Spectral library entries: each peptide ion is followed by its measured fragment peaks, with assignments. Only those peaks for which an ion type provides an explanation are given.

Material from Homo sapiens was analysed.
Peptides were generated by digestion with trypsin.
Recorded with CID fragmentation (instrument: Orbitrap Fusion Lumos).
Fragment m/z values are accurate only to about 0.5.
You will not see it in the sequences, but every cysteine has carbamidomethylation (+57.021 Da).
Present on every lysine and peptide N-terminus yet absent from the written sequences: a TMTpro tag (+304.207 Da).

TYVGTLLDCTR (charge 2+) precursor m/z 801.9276
(406.4, 22) = b1
(419.4, 7) = y3-NH3
(436.3, 75) = y3
(534.3, 6) = y4-NH3
(551.3, 16) = y4 or b2-H2O
(569.3, 23) = b2
(570.4, 6) = b2 iso1
(640.5, 10) = a3
(664.3, 10) = y5
(668.4, 51) = b3
(725.5, 9) = b4
(793.0, 100) = prec-H2O²⁺
(826.5, 12) = b5
(878.4, 9) = y7
(921.6, 7) = b6-H2O
(935.7, 63) = y8
(939.6, 19) = b6
(1034.5, 23) = y9
(1052.6, 21) = b7
(1167.9, 92) = b8
(1197.7, 34) = y10
(1198.8, 7) = y10 iso1
(1428.7, 6) = b10
Match probability: 99%

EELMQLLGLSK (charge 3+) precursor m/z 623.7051
(451.4, 92) = y1
(452.4, 21) = y1 iso1
(524.8, 15) = b6²⁺
(538.4, 44) = y2
(572.4, 2) = b7-H2O²⁺
(581.3, 29) = b7²⁺
(609.8, 50) = b8²⁺
(648.3, 17) = a3
(651.5, 5) = y3
(666.4, 76) = b9²⁺
(700.9, 4) = b10-H2O²⁺
(708.4, 14) = y4
(709.3, 3) = y4 iso1
(710.0, 100) = b10²⁺
Match probability: 99%

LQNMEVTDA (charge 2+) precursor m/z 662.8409
(288.3, 5) = y3-H2O
(306.3, 31) = y3
(405.3, 13) = y4
(418.3, 8) = b1
(534.3, 10) = y5
(653.9, 94) = prec-H2O²⁺
(791.5, 26) = b4
(920.5, 45) = b5
(1019.6, 100) = b6
(1120.6, 9) = b7
Match probability: 99%

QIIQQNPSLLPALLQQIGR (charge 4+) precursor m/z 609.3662
(232.2, 20) = y2
(433.3, 27) = b1
(473.4, 26) = y4
(546.4, 69) = b2
(654.9, 40) = y12²⁺ or b9-H2O²⁺
(659.4, 69) = b3
(703.6, 100) = y13²⁺
(714.6, 33) = y6
(720.5, 56) = b10²⁺
(787.6, 21) = b4
(824.6, 44) = y15²⁺
(861.0, 44) = b13²⁺
(888.5, 62) = y16²⁺
Match probability: 99%

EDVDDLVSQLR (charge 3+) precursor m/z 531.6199
(288.3, 16) = y2
(301.9, 3) = y5²⁺
(358.2, 3) = y6²⁺
(416.2, 18) = y3
(473.2, 9) = y8²⁺
(496.2, 84) = b6²⁺
(503.4, 100) = y4
(522.5, 34) = y9²⁺
(525.7, 26) = prec-H2O³⁺
(545.9, 85) = b7²⁺
(549.2, 4) = b2
(589.4, 24) = b8²⁺
(602.3, 40) = y5
(603.4, 6) = y5 iso1
(648.3, 7) = b3
(653.4, 5) = b9²⁺
(709.9, 19) = b10²⁺
(878.6, 30) = b5
(991.5, 11) = b6
Match probability: 99%